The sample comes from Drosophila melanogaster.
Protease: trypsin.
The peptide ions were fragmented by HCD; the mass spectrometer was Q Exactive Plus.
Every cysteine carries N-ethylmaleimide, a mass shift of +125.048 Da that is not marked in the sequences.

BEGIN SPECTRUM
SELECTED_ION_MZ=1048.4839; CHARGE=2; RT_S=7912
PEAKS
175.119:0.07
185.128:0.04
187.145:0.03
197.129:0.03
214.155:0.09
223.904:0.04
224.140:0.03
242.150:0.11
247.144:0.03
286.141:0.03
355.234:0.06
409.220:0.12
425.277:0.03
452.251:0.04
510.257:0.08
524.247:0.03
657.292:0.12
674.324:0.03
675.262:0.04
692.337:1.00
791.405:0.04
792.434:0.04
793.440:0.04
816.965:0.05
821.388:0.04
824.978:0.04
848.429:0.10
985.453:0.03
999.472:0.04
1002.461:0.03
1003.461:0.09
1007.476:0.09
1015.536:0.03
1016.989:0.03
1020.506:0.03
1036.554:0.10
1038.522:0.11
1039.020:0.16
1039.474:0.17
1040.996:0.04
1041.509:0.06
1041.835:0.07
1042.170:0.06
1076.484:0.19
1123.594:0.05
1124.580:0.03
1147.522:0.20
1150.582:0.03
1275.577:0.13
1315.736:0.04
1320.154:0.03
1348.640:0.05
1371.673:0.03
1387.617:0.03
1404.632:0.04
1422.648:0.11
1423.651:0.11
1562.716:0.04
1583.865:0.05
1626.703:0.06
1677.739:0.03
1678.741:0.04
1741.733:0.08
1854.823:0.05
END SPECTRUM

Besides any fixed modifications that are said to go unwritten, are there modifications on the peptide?
Modified: yes (oxidation on M6).

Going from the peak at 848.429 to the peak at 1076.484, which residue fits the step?
It works out to 228.055, which fits cysteine (C) with N-ethylmaleimide (residue mass 228.057).

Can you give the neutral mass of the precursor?
With 1.00728 as the proton mass, (m/z − 1.00728) × 2 = 2094.953 Da.

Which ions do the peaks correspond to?
692.337 y6, 1147.522 y10, 1076.484 y9, 1039.474 precursor-H2O^2, 1275.577 y11, 409.220 y3, 657.292 b6-NH3, 1423.651 y12 iso1, 1422.648 y12, 242.150 b2, 848.429 y8, 1003.461 b9-NH3, 214.155 a2, 1741.733 y15, 510.257 b5-NH3, 175.119 y1, 355.234 b3, 1626.703 y14, 1854.823 y16, 1404.632 b12, 791.405 y7, 1562.716 y14-CH4SO, 1678.741 y15-CH4SO iso1, 452.251 b4-H2O, 821.388 b7, 1677.739 y15-CH4SO, 197.129 int. VP, 524.247 y4, 224.140 b2-H2O, 286.141 int. LDG, 674.324 b6

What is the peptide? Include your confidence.
QLLDGM[Oxidation]FQACGVPADSFR (confidence 99%)

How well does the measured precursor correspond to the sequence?
m/z calculated: 1048.4824. Resulting error: +1.4 ppm.

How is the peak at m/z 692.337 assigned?
The ion observed at m/z 692.337 is y6. It represents the last 6 residues (PADSFR), charge 1+.

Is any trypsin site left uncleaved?
Missed sites: 0.

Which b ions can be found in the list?
b2, b3, b6, b7 and b12.